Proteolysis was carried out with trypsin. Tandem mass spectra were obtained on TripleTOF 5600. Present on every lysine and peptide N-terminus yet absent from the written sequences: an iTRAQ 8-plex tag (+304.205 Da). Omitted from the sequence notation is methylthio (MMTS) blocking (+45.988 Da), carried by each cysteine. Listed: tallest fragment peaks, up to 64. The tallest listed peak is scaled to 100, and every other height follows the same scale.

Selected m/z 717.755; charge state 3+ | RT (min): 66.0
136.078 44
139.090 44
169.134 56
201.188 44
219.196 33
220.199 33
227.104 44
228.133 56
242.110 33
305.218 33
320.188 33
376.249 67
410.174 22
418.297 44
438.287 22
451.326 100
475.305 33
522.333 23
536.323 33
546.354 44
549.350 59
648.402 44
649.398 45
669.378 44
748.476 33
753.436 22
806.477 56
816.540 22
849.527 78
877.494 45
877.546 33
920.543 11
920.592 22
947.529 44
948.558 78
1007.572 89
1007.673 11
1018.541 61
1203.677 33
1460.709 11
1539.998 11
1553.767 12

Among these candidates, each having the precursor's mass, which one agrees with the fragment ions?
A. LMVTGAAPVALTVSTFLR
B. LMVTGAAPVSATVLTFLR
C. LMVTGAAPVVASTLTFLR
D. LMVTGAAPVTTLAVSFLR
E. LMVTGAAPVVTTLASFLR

It is B, LMVTGAAPVSATVLTFLR. b and y ions that find a matching peak: 6 for A, 10 for B, 7 for C, 5 for D and 5 for E.

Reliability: 99%
Annotation: 418.297 b1 | 536.323 y4 | 648.402 b3 | 649.398 y5 | 748.476 y6 | 806.477 b5 | 849.527 y7 | 920.543 y8 | 948.558 b7 | 1007.572 y9